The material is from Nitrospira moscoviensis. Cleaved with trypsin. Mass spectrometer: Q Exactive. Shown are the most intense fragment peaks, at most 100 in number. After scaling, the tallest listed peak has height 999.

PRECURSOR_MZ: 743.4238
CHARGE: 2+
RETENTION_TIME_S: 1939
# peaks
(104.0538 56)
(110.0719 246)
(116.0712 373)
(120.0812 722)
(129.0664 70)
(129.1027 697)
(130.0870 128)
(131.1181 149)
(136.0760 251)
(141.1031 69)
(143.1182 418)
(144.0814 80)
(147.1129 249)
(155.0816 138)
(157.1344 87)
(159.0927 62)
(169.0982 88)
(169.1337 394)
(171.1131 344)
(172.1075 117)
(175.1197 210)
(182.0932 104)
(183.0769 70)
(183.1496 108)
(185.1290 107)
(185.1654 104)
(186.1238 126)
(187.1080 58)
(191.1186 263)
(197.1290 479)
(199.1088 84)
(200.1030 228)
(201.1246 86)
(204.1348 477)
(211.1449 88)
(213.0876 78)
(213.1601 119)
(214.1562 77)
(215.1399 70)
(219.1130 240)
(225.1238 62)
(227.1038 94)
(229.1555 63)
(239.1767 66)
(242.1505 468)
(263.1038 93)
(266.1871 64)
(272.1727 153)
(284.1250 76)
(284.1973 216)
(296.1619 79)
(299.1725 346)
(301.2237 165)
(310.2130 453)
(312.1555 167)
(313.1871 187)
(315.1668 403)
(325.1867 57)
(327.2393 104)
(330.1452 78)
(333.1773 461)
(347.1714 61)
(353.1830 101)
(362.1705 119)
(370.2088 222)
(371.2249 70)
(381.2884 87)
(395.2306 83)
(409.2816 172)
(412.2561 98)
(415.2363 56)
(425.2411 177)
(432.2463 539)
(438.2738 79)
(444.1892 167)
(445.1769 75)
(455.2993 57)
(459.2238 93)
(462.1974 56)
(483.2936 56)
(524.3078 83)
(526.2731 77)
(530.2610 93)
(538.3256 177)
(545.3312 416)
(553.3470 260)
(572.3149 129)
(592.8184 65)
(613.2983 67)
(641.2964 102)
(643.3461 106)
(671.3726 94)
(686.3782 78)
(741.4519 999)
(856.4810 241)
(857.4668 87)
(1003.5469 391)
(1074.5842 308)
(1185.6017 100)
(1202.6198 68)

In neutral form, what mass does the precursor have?
With 1.00728 as the proton mass, (m/z − 1.00728) × 2 = 1484.833 Da.

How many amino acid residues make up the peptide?
Length: 14 residues.

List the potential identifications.
LGIQAFDPVLVEGK - 0.99

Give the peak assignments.
immonium F 120.0812 | y1-H2O 129.1027 | y1-NH3 130.0870 | a2 143.1182 | y1 147.1129 | b2 171.1131 | y2-H2O 186.1238 | y2-NH3 187.1080 | y2 204.1348 | b3-H2O 266.1871 | b3 284.1973 | internal-GIQ 299.1725 | internal-PVL 310.2130 | internal-DPV 312.1555 | internal-IQA 313.1871 | y3-H2O 315.1668 | y3 333.1773 | internal-QAF 347.1714 | internal-GIQA 370.2088 | b4-NH3 395.2306 | internal-PVLV 409.2816 | b4 412.2561 | internal-DPVL 425.2411 | y4 432.2463 | a5 455.2993 | internal-FDPV 459.2238 | internal-QAFD 462.1974 | b5 483.2936 | internal-PVLVE 538.3256 | y5 545.3312 | y11-H2O^2+ 592.8184 | y7 741.4519 | y8 856.4810 | y9 1003.5469 | y10 1074.5842

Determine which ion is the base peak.
The ion y7 accounts for m/z 741.4519: the last 7 residues (PVLVEGK), charge 1+.